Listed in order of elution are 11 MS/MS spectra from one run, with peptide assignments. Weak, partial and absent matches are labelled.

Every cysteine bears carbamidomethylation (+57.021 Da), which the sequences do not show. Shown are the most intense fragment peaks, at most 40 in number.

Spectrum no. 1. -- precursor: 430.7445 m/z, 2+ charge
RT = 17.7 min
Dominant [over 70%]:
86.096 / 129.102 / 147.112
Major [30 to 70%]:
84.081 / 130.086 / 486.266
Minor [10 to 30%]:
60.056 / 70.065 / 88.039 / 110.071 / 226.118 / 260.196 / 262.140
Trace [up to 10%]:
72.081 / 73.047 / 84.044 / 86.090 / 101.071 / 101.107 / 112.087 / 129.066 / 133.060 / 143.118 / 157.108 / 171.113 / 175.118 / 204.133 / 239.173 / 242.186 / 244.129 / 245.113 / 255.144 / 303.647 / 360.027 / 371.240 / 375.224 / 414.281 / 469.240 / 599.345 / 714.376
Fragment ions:
147.112: y1 +K
262.140: y2 +D
375.224: y3 +L
371.240: b3 +RLT
486.266: b4 +D
599.345: b5 +L
714.376: b6 +D
129.102: y1-H2O
130.086: y1-NH3
244.129: y2-H2O
245.113: y2-NH3
469.240: b4-NH3
84.081: K-NH3 immonium
86.096: L/I immonium
88.039: D immonium
101.107: K immonium
112.087: R-NH3 immonium
Best hit: RLTDLDK
Probability correct: 60%
Measured neutral mass: 859.474 Da

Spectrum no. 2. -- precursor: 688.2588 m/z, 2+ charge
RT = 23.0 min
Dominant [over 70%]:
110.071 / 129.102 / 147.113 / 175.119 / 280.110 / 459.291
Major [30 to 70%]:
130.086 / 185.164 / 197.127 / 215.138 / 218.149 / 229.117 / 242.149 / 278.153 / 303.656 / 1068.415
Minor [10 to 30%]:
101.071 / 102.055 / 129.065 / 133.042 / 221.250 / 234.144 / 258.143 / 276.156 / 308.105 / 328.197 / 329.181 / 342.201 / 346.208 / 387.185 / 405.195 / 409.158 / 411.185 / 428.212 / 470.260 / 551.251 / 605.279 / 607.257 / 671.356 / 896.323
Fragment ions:
147.113: y1 +K
607.257: y5
896.323: y7 +CE
1068.415: y9 +TA
308.105: b2 +CF
409.158: b3 +T
129.102: y1-H2O
130.086: y1-NH3
133.042: a1
280.110: a2
102.055: E immonium
Best hit: CFTACESEEDK
Probability correct: 95%
Calculated monoisotopic mass: 1374.5068 Da | Error: -2.7 ppm | Measured neutral mass: 1374.503 Da

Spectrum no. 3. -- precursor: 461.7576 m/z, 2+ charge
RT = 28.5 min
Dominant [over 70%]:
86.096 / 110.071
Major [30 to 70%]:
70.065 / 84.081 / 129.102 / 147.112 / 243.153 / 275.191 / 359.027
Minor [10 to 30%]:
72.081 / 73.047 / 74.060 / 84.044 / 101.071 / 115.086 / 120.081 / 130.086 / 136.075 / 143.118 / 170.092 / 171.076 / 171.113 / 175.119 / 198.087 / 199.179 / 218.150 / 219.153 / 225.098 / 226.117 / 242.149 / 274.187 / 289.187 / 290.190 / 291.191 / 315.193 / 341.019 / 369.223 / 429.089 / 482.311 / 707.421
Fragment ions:
175.119: y1 +R
369.223: y3 +PP
482.311: y4 +L
707.421: y6 +PQ
198.087: b2-H2O
101.071: a1
70.065: P immonium
84.044: Q-NH3 immonium
86.096: L/I immonium
Best hit: QSPQLPPR
Probability correct: 95%
Calculated monoisotopic mass: 921.5032 Da | Error: -2.8 ppm | Measured neutral mass: 921.501 Da

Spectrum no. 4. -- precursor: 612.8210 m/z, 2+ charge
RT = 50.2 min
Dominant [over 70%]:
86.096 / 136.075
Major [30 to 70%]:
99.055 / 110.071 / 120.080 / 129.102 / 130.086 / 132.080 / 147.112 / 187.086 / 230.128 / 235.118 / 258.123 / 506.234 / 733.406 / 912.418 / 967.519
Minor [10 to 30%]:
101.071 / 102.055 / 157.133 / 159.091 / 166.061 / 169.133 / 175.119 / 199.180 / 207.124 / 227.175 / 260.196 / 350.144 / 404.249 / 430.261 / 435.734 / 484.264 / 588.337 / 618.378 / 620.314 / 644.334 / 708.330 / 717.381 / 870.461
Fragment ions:
147.112: y1 +K
260.196: y2 +L
404.249: y4 +GS
618.378: y6 +TI
733.406: y7 +D
870.461: y8 +H
435.734: y8++
967.519: y9 +P
484.264: y9++
258.123: b2 +AW
129.102: y1-H2O
130.086: y1-NH3
230.128: a2
207.124: internal PH-CO
235.118: internal PH
350.144: internal PHD
86.096: L/I immonium
110.071: H immonium
159.091: W immonium
Best hit: AWPHDTIGSLK
Probability correct: 99%
Calculated monoisotopic mass: 1223.6299 Da | Error: -2.0 ppm | Measured neutral mass: 1223.627 Da

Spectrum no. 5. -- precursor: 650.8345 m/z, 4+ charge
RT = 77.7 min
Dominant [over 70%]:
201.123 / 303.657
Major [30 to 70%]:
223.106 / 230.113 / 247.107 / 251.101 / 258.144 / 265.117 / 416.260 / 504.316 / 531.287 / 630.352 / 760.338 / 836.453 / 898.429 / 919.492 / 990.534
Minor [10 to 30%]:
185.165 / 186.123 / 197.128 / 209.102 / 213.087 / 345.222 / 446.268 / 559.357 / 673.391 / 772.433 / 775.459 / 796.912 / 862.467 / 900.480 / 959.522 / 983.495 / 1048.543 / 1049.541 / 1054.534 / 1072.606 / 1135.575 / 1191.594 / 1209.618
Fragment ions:
446.268: y4
559.357: y5 +L
673.391: y6 +N
836.453: y7 +Y
983.495: y8 +M[+15.9949]
1054.534: y9 +A
1191.594: y10 +H
201.123: b2 +SL
258.144: b3 +G
919.492: y8-CH4SO
990.534: y9-CH4SO
Best hit: SLGLVDRNNEPLTHAM[+15.9949]YNLASLR
Probability correct: 90%
Calculated monoisotopic mass: 2599.3177 Da | Error: -3.4 ppm | Measured neutral mass: 2599.309 Da

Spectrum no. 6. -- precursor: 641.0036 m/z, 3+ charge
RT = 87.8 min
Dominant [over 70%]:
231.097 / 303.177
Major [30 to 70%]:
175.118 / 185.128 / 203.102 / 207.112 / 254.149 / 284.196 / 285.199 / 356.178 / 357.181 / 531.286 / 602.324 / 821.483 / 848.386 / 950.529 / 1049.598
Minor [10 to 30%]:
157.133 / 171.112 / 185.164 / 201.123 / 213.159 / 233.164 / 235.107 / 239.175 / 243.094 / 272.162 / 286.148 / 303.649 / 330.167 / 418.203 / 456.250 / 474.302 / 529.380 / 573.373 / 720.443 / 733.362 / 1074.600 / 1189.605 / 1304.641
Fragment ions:
529.380: y4
1074.600: y10
1189.605: y11 +D
1304.641: y12 +D
171.112: b2 +IG
Best hit: IGVSFIDDGSNATDLLRK
Probability correct: 90%
Calculated monoisotopic mass: 1919.9953 Da | Error: -3.3 ppm | Measured neutral mass: 1919.989 Da

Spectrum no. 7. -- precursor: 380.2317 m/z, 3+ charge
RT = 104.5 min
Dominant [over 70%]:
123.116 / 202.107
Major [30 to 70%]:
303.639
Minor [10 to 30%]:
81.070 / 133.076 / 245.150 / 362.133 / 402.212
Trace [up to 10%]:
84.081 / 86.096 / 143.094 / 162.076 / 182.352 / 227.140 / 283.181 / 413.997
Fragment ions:
227.140: y2-NH3
84.081: K-NH3 immonium
86.096: L/I immonium
Best hit: LEPIISKNPK
Probability correct: 60%
Measured neutral mass: 1137.673 Da

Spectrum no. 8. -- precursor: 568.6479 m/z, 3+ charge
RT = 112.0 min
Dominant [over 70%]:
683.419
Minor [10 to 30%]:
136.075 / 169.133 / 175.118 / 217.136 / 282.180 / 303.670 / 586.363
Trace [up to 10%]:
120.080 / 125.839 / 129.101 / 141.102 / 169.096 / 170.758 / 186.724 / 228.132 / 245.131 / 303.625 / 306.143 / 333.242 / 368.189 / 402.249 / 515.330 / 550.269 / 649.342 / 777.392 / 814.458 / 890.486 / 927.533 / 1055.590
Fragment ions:
175.118: y1 +R
402.249: y3 +VQ
515.330: y4 +L
586.363: y5 +A
683.419: y6 +P
814.458: y7 +M
927.533: y8 +L
1055.590: y9 +Q
245.131: b2 +LM
550.269: b5 +AAY
649.342: b6 +V
777.392: b7 +Q
890.486: b8 +L
217.136: a2
141.102: internal PA-CO
169.096: internal PA
228.132: internal VQ
282.180: internal PAL
306.143: internal AAY
136.075: Y immonium
Best hit: LMAAYVQLMPALVQR
Probability correct: 99%
Calculated monoisotopic mass: 1702.9263 Da | Error: -2.6 ppm | Measured neutral mass: 1702.922 Da

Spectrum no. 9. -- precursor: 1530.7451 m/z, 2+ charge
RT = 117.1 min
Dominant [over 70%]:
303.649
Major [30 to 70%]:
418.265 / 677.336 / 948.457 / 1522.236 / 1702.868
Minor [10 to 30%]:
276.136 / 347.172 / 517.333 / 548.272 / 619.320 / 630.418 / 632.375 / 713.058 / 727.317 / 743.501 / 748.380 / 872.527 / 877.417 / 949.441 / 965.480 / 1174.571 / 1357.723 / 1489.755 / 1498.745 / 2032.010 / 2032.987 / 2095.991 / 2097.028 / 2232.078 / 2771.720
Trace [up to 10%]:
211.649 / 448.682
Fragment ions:
418.265: y4
517.333: y5 +V
630.418: y6 +L
743.501: y7 +I
276.136: b2 +QF
347.172: b3 +A
965.480: b9
677.336: b6-NH3
748.380: b7-NH3
877.417: b8-NH3
948.457: b9-NH3
1498.745: parent-CH4SO++
1522.236: parent-NH3++
619.320: internal PIHAEA
Best hit: QFAPIHAEAPEFM[+15.9949]EMSVEQEILVTGIK
Probability correct: 50%
Not ruled out: QFAPIHAEAPEFMEM[+15.9949]SVEQEILVTGIK (40%)
Measured neutral mass: 3059.476 Da

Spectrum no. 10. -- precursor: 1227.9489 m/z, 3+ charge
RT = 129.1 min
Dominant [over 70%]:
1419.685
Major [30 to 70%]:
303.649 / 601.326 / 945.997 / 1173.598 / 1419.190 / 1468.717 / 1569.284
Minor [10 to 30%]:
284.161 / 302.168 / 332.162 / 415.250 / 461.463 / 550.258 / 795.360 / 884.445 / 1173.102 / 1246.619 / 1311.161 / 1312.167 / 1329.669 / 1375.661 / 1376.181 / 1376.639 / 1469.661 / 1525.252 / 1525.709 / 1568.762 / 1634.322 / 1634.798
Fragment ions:
601.326: y5
884.445: y8 +PAD
945.997: y17++
1173.102: y21++
1246.619: y22++ +F
1311.161: y23++ +E
1375.661: y24++ +E
1419.190: y25++ +S
1468.717: y26++ +V
1525.252: y27++ +L
1568.762: y28++ +S
1634.322: y29++ +M
302.168: b3 +TSL
415.250: b4 +I
284.161: b3-H2O
332.162: internal IMS
1173.598: y21++ isotope
1419.685: y25++ isotope
Best hit: TSLIMSLVSEEFPEEVPPRAEEITIPADVTPER
Probability correct: 90%
Calculated monoisotopic mass: 3680.8495 Da | Error: -6.7 ppm | Measured neutral mass: 3680.825 Da

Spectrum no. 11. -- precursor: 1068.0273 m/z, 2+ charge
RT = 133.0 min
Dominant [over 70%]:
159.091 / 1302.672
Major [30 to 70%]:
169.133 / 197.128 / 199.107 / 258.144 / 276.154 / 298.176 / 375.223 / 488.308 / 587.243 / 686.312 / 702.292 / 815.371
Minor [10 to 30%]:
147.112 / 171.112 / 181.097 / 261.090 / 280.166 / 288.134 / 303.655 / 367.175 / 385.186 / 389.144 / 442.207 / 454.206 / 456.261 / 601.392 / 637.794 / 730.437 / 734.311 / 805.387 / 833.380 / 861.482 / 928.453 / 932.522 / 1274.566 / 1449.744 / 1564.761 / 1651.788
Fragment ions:
147.112: y1 +K
276.154: y2 +E
375.223: y3 +V
488.308: y4 +L
601.392: y5 +L
730.437: y6 +E
861.482: y7 +M
1302.672: y11
1449.744: y12 +F
1564.761: y13 +D
1651.788: y14 +S
197.128: b2 +VP
298.176: b3 +T
686.312: b6 +WSD
833.380: b7 +F
1274.566: b11
258.144: y2-H2O
280.166: b3-H2O
815.371: b7-H2O
169.133: a2
805.387: a7
171.112: internal PT-CO
181.097: internal PT-H2O
199.107: internal PT
261.090: internal ME
288.134: internal TW
367.175: internal PTW-H2O
385.186: internal PTW
389.144: internal WSD
442.207: internal PSWA
587.243: internal PTWSD
702.292: internal PSWAME
734.311: internal PTWSDF
159.091: W immonium
Best hit: VPTWSDFPSWAMELLVEK
Probability correct: 99%
Calculated monoisotopic mass: 2134.0445 Da | Error: -2.1 ppm | Measured neutral mass: 2134.040 Da

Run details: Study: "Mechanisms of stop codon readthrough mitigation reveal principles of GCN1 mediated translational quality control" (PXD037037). Organisms in this study: Caenorhabditis elegans and Homo sapiens. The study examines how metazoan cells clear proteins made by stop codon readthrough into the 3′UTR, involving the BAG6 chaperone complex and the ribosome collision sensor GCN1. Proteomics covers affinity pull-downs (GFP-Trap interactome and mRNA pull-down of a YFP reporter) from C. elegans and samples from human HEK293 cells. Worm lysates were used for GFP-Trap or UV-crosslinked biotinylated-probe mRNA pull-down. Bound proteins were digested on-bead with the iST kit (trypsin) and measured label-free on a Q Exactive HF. The proteins underwent trypsin digestion. These are HCD spectra acquired on Q Exactive HF.